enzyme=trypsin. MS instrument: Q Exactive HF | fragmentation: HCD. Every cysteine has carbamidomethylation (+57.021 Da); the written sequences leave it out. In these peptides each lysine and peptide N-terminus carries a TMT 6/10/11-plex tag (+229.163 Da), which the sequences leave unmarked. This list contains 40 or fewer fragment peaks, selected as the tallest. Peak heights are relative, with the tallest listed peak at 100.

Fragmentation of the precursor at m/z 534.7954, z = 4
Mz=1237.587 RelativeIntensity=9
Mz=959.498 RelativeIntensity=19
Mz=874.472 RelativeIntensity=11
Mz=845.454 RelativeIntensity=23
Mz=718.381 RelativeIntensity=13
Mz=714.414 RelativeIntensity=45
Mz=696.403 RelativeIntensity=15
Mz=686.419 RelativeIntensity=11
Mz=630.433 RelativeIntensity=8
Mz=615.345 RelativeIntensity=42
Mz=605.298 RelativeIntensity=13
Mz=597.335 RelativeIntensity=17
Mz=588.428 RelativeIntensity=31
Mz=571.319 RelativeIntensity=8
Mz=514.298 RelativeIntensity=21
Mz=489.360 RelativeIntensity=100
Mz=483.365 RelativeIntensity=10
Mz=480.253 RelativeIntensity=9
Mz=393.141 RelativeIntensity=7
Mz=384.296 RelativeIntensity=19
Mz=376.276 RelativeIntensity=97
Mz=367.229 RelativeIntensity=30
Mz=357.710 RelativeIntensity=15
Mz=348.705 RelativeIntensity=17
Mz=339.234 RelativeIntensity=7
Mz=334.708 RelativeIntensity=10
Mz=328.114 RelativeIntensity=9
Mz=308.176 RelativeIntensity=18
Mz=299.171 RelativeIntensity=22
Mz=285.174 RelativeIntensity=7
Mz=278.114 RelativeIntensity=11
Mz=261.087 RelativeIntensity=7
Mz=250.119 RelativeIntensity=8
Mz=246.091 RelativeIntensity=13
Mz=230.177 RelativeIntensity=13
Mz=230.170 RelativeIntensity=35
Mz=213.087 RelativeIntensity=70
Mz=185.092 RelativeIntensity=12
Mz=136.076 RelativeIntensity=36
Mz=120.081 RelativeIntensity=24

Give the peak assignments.
376.276 (y_1), 489.360 (y_2), 588.428 (y_3), 367.229 (b_1), 514.298 (b_2), 615.345 (b_3), 308.176 (b_3++), 714.414 (b_4), 357.710 (b_4++), 845.454 (b_5), 959.498 (b_6), 480.253 (b_6++), 1237.587 (b_8), 597.335 (b_3-H2O), 299.171 (b_3-H2O++), 696.403 (b_4-H2O), 348.705 (b_4-H2O++), 339.234 (a_1), 686.419 (a_4), 185.092 (DP-CO internal), 213.087 (DP internal), 246.091 (MN internal), 250.119 (NY-CO internal), 278.114 (NY internal), 328.114 (DPD internal), 393.141 (NYD internal), 120.081 (F immonium), 136.076 (Y immonium), 230.170 (tag ion)

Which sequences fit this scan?
HFTVMNYDPDVVLK (almost certain, 99%)

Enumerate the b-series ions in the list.
b1, b2, b3, b4, b5, b6 and b8.